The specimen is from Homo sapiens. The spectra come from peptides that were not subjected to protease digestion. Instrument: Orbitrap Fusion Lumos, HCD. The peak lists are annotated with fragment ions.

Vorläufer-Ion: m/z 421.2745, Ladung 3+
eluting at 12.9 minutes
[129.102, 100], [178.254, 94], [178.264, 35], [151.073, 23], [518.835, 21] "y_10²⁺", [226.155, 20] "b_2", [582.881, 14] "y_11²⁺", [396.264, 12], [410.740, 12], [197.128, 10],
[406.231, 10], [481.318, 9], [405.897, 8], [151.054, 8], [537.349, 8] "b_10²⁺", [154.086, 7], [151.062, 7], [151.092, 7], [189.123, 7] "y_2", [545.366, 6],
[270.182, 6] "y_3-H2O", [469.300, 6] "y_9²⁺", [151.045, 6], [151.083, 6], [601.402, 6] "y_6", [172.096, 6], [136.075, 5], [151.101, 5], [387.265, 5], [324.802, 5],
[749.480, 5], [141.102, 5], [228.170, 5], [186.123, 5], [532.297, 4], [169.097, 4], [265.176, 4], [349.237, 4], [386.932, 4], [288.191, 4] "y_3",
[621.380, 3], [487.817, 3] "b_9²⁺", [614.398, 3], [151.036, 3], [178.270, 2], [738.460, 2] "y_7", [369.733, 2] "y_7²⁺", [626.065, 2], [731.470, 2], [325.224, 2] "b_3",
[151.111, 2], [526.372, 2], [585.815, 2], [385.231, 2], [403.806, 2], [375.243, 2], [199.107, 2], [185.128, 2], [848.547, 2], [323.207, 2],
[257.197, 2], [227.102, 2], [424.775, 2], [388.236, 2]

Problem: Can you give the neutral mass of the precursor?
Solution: 1260.802 Da, which is the difference m/z − 1.00728 multiplied by 3.

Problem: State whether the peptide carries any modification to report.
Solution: No.

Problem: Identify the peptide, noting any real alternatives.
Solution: PKVKAHGKKVLG [firm]

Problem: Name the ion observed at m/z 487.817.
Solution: The ion observed at m/z 487.817 is b_9²⁺. It represents the first 9 residues (PKVKAHGKK), charge 2+.

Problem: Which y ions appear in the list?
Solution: y2, y3, y6, y7, y9, y10 and y11.